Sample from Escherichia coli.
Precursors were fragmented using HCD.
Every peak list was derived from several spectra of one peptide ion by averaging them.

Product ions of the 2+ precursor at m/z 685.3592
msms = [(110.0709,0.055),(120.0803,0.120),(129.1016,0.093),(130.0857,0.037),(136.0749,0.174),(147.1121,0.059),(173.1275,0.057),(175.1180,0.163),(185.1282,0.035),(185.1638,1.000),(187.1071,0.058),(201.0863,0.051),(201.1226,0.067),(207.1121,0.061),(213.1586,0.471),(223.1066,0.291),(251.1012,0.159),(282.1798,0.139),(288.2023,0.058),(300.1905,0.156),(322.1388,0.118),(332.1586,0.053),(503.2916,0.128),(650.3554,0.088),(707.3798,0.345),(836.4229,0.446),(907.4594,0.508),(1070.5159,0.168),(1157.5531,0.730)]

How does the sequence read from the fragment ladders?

The neutral mass calculated from the precursor m/z 685.3592 and charge 2+ is 1368.704 Da.

y ladder, starting at 19.018 for water plus a proton, read from the C-terminus:
y1 175.1180: +156.1002 = R
y2 288.2023: +113.0843 = L/I
y4 503.2916: +215.0893 = tentatively N + T, or Q + S, order unknown
y5 650.3554: +147.0638 = F
y6 707.3798: +57.0244 = G
y7 836.4229: +129.0431 = tentatively E
y8 907.4594: +71.0365 = A
y9 1070.5159: +163.0565 = Y
y10 1157.5531: +87.0372 = S
MH+ - last y ion: 212.16 = tentatively L/I + V, order unknown

b series, N-terminal residue first, counted from a proton (1.007):
b2 213.1586: +212.1513 = tentatively L/I + V, order unknown
b3 300.1905: +87.0319 = S

Combined: [212.1513 Da]SYA[129.0431 Da]GF[215.0893 Da]LR. These steps give only the mass of each gap. L = Leu or Ile.

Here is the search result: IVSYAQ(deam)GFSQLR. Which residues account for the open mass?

212.1513 Da is IV, whose residues add up to 212.152.
129.0431 Da is Q(deam), whose residues add up to 129.043.
215.0893 Da is SQ, whose residues add up to 215.091.
The peptide's calculated mass is 1368.704 Da.

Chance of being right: 99%
Peak assignments: 175.1180: y1, 288.2023: y2, 503.2916: y4, 650.3554: y5, 707.3798: y6, 836.4229: y7, 907.4594: y8, 1070.5159: y9, 1157.5531: y10, 213.1586: b2, 300.1905: b3, 282.1798: b3-H2O, 185.1638: a2, 187.1071: VS internal, 201.0863: AQ(deam) internal, 223.1066: SY-CO internal, 251.1012: SY internal, 322.1388: SYA internal, 120.0803: Imm-F, 136.0749: Imm-Y